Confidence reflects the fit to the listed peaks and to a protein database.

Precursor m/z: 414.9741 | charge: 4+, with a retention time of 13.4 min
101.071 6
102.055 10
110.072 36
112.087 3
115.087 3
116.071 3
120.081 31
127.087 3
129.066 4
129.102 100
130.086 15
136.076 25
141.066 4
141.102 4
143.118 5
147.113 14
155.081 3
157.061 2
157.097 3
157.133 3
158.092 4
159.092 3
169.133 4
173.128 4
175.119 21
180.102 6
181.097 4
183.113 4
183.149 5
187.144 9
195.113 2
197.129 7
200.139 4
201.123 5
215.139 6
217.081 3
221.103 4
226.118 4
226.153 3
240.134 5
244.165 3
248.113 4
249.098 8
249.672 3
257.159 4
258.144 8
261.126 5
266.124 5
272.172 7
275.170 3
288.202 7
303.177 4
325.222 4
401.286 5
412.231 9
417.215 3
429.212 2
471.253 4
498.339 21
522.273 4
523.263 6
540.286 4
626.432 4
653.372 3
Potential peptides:
1. VKIM[Oxidation]LDSSNLQHQK - probable, 90%
Modifications: oxidation on M4 | Molecular formula: C70H121N21O23S | Theoretical neutral mass: 1655.8665 Da | Source protein: Exosome complex exonuclease RRP44 (DIS3, Q9Y2L1) | Protein positions: 909-922 | Protein's organism: Homo sapiens | Precursor neutral mass: 1655.867 Da | Residues the ladder does not order: V1-N9
Labelled peaks:
imm. Q 101.071
imm. H 110.072
y1-H2O 129.102
y1-NH3 130.086
y1 147.113
y2-H2O 257.159
y2-NH3 258.144
y2 275.170
y3 412.231
y4-H2O 522.273
y4-NH3 523.263
y4 540.286
y5 653.372

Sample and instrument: The sample was taken from Homo sapiens. Enzymatic digestion was performed using trypsin. Fragmentation technique: HCD.